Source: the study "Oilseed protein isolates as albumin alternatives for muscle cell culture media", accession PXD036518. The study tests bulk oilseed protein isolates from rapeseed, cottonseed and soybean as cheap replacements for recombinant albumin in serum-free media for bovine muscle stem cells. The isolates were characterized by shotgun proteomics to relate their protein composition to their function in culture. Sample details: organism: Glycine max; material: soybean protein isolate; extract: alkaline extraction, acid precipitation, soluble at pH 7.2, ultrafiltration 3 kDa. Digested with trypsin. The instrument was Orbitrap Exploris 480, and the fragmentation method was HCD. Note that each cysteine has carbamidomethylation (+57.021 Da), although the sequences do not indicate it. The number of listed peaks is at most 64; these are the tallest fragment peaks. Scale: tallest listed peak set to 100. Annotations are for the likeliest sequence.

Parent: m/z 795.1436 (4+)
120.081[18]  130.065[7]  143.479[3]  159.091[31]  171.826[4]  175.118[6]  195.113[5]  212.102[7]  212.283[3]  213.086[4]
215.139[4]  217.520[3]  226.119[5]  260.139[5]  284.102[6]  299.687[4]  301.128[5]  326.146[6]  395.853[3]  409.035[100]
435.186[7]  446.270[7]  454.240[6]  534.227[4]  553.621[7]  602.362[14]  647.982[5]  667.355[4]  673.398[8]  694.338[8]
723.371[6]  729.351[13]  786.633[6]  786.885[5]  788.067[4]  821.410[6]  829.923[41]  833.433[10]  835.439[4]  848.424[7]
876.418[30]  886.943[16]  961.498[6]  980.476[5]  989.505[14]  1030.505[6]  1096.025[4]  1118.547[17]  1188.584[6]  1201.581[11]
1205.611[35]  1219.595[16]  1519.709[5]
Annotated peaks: imm F 120.081 | imm W 159.091 | y1 175.118 | NP internal 212.102 | WN internal 301.128 | NPN internal 326.146 | y4 446.270 | PNNK internal 454.240 | y15^3 553.621 | y6 602.362 | y12^2 667.355 | y7 673.398 | b12-H2O^2 694.338 | b7 729.351 | y15-NH3^2 821.410 | y15^2 829.923 | y8 833.433 | a8 848.424 | b8 876.418 | y16^2 886.943 | y9 961.498 | b9 989.505 | y18^2 1030.505 | b10 1118.547 | y11-NH3 1188.584 | b11-H2O 1201.581 | y11 1205.611 | b11 1219.595 | b13 1519.709
Assignment: RIESEGGFIETWNPNNKPFQCAGVALSR, high, 99%
Calculated monoisotopic mass: 3176.5462 Da
Intensity explained: 64%
Cleavages seen: 15 of 27
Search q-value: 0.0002
Neutral mass: 3176.545 Da
Termini: one end was not made by the enzyme
Residues whose order the peaks leave open: R1-G7, P14-N16, P18-F19, G23-V24, A25-S27